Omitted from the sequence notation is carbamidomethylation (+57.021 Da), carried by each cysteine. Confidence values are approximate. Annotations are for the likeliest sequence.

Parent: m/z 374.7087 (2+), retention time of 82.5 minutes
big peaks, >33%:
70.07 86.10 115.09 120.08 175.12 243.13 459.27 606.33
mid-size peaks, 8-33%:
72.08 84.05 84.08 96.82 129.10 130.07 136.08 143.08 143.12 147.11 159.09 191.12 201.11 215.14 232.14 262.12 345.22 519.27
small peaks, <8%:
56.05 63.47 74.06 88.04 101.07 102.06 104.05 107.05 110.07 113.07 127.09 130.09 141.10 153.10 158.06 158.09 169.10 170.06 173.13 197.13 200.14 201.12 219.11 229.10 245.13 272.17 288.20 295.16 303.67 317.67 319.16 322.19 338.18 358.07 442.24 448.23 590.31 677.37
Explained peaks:
y1	175.12
y2	232.14
y3	345.22
y4	459.27
y5	606.33
y5^2+	303.67
y6	677.37
b2	143.08
y1-17	158.09
y4-17	442.24
y5-17^2+	295.16
a2	115.09
AF-28 internal	191.12
AF internal	219.11
FN internal	262.12
immonium L/I	86.10
immonium F	120.08
Best match: AAFNIGR, 99%
PTMs: none | Molecular formula: C33H53N11O9 | Error: +0.1 ppm | Backbone bonds with an ion: 6 of 6 | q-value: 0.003

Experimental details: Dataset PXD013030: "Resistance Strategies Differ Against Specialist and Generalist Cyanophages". Protease used: trypsin. MS instrument: Q Exactive | fragmentation: HCD.